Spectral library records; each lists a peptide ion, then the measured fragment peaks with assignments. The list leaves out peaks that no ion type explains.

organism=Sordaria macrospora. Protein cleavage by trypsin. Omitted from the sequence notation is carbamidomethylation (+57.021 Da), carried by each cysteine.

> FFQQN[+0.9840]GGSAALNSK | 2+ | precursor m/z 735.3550
129.102 10 y1-H2O
147.113 9 y1
234.145 24 y2
257.124 18 int QQ
267.149 100 a2
276.133 22 int FQ
295.144 33 b2
331.161 9 y3-NH3
348.187 41 y3
372.150 8 int QQN[+0.9840]
423.205 22 b3
461.271 33 y4
532.309 32 y5
579.281 21 y12-H2O^2
603.344 22 y6
690.378 21 y7
747.399 21 y8
804.422 71 y9
901.430 5 y10-H2O
919.447 88 y10
1029.495 14 y11-H2O
1030.481 54 y11-NH3
1047.502 50 y11
1158.536 31 y12-NH3
1175.563 17 y12
Probability: 99%

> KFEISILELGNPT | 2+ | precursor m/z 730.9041
102.055 2 y1-H2O
120.081 4 imm F
171.113 2 int LG
172.072 2 int GN
199.107 11 y2-H2O
201.123 2 int IS
217.118 100 y2
243.134 3 int EI
276.170 2 b2
285.155 2 int LGN
331.161 3 y3
405.212 2 b3
443.250 3 int EISI
490.302 2 a4
518.298 5 b4
587.319 3 b5-H2O
605.330 4 b5
690.417 3 a6
700.405 3 b6-H2O
718.413 12 b6
803.504 2 a7
831.500 9 b7
942.526 2 b8-H2O
960.537 16 b8
1073.626 8 b9
1112.625 2 b10-H2O
1130.646 8 b10
1227.656 4 b11-NH3
1244.691 14 b11
Probability: 99%

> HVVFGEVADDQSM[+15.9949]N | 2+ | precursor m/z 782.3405
110.069 42 imm H
120.081 24 imm F
133.060 14 y1
209.139 57 a2
216.097 18 y2-CH4SO
235.074 53 int SM[+15.9949]
237.134 84 b2
244.092 12 int DQ
280.095 72 y2
318.192 55 b3-H2O
336.202 53 b3
367.128 53 y3
433.205 13 int VFGE
483.273 25 b4
633.788 18 b12-H2O^2
669.336 97 b6
740.403 34 a7
768.405 100 b7
796.275 11 y7
839.439 61 b8
954.469 47 b9
1069.493 55 b10
1197.558 46 b11
1266.583 30 b12-H2O
1284.565 20 b12
Probability: 99%